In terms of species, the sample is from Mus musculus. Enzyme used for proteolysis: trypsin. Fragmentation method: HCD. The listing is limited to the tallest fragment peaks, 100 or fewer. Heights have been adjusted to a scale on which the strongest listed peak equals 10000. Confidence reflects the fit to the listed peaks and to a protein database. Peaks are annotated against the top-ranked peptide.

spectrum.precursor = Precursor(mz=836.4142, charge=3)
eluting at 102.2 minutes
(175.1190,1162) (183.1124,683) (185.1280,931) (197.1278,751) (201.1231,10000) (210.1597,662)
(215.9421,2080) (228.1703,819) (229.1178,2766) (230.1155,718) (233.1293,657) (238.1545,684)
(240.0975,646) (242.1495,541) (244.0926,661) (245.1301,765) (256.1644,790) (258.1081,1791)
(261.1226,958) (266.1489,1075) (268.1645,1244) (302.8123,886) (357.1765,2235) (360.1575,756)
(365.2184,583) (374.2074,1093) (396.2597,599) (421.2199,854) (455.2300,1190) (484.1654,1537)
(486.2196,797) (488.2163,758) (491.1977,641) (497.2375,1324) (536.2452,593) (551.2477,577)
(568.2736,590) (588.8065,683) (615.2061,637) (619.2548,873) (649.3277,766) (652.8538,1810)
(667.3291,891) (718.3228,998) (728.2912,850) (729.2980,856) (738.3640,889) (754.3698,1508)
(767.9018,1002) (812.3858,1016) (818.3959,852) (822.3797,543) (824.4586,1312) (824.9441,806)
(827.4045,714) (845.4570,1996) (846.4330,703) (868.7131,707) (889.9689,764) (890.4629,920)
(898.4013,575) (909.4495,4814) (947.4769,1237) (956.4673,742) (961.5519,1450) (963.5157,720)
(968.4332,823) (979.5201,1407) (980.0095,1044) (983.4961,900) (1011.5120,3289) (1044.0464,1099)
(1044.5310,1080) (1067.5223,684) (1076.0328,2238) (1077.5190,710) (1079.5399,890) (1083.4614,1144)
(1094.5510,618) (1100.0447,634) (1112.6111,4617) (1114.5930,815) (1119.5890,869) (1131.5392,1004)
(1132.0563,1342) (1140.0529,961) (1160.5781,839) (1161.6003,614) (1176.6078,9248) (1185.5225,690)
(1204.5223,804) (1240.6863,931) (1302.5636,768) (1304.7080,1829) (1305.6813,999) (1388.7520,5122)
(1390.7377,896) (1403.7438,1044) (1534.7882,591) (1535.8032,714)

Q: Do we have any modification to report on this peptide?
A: Yes, the peptide bears oxidation on M20.

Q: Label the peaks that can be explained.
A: 175.1190 [y1 +R], 421.2199 [y3 +M[Oxidation]V], 536.2452 [y4 +D], 649.3277 [y5 +L], 812.3858 [y6 +Y], 909.4495 [y7 +P], 455.2300 [y7^2], 1079.5399 [y9 +GL], 1176.6078 [y10 +P], 588.8065 [y10^2], 1304.7080 [y11 +K], 652.8538 [y11^2], 1403.7438 [y12 +V], 1534.7882 [y13 +M], 767.9018 [y13^2], 824.4586 [y14^2 +L], 889.9689 [y15^2 +M], 947.4769 [y16^2 +D], 1011.5120 [y18^2 +GA], 1076.0328 [y19^2 +E], 1140.0529 [y20^2 +Q], 229.1178 [b2 +DI], 357.1765 [b3 +Q], 486.2196 [b4 +E], 729.2980 [b7 +GAD], 1112.6111 [y10-64], 1067.5223 [y19-17^2], 1131.5392 [y20-17^2], 1185.5225 [b11-18], 201.1231 [a2], 228.1703 [internal VK], 233.1293 [internal PY-28], 240.0975 [internal QE-18], 242.1495 [internal IQ], 244.0926 [internal GAD], 245.1301 [internal ML], 258.1081 [internal QE], 261.1226 [internal PY], 268.1645 [internal PGL], 360.1575 [internal DML], 365.2184 [internal PGLP], 374.2074 [internal LPY], 396.2597 [internal KPGL], 491.1977 [internal DMLM], 890.4629 [y15^2 13C], 1535.8032 [y13 13C]

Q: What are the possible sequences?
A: DIQEGADMLMVKPGLPYLDM[Oxidation]VR
Est. probability: 99%

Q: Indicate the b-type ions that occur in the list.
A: b2, b3, b4 and b7.

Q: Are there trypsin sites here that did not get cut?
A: No missed cleavages.